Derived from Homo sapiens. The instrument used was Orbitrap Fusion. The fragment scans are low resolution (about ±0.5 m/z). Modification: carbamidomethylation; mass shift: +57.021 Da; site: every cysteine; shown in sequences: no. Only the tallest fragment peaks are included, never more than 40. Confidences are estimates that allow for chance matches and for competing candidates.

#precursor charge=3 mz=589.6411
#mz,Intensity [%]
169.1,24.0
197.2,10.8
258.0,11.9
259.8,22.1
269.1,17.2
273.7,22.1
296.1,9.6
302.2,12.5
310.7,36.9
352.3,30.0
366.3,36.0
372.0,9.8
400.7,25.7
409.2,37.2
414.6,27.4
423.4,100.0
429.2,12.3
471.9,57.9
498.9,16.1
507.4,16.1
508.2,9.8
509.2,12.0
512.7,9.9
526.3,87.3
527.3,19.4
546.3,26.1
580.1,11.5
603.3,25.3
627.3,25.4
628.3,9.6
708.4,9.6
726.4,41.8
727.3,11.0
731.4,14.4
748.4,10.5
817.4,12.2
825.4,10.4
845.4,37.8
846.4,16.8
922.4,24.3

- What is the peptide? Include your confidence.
  R[Label:13C(6)15N(4)]ELHGQNPVVTPCNK[Label:13C(6)15N(2)] (99%)

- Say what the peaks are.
  y2 (269.1); y3 (429.2); y4 (526.3); y5 (627.3); y6 (726.4); y7 (825.4); y8 (922.4); b2 (296.1); b3 (409.2); b4 (546.3); b4²⁺ (273.7); b5 (603.3); b5²⁺ (302.2); b6 (731.4); b6²⁺ (366.3); b7 (845.4); b7²⁺ (423.4); b8²⁺ (471.9); y4-NH3 (509.2); y6-H2O (708.4); y4+i (527.3); y5+i (628.3); y6+i (727.3); b7+i (846.4)

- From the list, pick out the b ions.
  b2, b3, b4, b5, b6, b7 and b8.

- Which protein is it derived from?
  Cleavage and polyadenylation specificity factor subunit 6 (CPSF6, Q16630), residues 147 to 161.

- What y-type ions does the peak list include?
  y2, y3, y4, y5, y6, y7 and y8.

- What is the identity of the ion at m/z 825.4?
  What appears at m/z 825.4 is y7, namely the last 7 residues (VVTPCNK), charge 1+.